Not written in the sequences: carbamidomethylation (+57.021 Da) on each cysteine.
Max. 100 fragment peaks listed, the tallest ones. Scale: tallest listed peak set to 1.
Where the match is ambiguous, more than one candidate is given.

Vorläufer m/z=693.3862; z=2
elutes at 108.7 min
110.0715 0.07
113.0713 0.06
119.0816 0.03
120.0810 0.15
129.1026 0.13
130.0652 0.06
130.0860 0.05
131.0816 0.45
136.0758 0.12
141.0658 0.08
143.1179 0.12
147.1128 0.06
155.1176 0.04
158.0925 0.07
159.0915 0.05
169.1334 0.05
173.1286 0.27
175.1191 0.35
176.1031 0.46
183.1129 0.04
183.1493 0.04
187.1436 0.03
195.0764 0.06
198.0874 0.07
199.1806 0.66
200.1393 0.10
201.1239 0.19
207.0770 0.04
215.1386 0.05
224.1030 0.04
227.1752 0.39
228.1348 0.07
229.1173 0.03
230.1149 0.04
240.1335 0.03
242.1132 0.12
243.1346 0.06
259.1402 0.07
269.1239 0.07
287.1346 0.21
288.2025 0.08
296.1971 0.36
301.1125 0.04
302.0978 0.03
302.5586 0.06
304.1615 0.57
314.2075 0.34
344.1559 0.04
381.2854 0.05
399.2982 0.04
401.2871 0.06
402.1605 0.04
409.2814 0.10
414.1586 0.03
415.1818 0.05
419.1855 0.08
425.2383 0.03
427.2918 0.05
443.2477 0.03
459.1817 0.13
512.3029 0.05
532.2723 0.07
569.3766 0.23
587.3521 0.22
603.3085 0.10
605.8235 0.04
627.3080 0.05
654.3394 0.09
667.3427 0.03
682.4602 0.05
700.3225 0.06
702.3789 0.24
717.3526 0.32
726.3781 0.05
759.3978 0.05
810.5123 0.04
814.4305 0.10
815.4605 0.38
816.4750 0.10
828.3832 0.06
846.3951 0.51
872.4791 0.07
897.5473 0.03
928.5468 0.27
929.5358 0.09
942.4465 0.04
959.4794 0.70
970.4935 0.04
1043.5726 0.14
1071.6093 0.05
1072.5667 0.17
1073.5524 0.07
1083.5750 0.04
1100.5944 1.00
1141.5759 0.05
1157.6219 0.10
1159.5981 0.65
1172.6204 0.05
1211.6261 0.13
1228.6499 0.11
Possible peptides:
1) LLSILENALDER, probability 99%
Mods: none
Mass error: +1.2 ppm
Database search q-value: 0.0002
From protein: RNA helicase (GEV33_005288, A0A8J6HPY2)
Protein positions: 52-63
Species: Tenebrio molitor
Neutral mass: 1384.758 Da
Order taken from the database: none
Peak assignments: y1-NH3+ = 158.09; internal-LS-CO = 173.13; y1+ = 175.12; internal-LS-H2O = 183.11; a2+ = 199.18; internal-LS = 201.12; internal-LE-CO = 215.14; b2+ = 227.18; internal-LD = 229.12; internal-LE = 243.13; y2-NH3+ = 287.13; b3-H2O+ = 296.20; y2+ = 304.16; b3+ = 314.21; a4+ = 399.30; y3-NH3+ = 402.16; b4-H2O+ = 409.28; y3+ = 419.19; b4+ = 427.29; internal-SILE = 443.25; y4+ = 532.27; y5+ = 603.31; y6-NH3+ = 700.32; y6+ = 717.35; y7-H2O+ = 828.38; y7+ = 846.40; y8-NH3+ = 942.45; y8+ = 959.48; y9+ = 1072.57; y10-H2O+ = 1141.58; y10+ = 1159.60

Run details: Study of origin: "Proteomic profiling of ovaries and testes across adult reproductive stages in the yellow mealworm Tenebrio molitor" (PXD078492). Species sampled: Tenebrio molitor. The sample: material: ovary; time: 1 days post-eclosion. Peptides were generated by digestion with trypsin. Instrument = Q Exactive HF; fragmentation = HCD.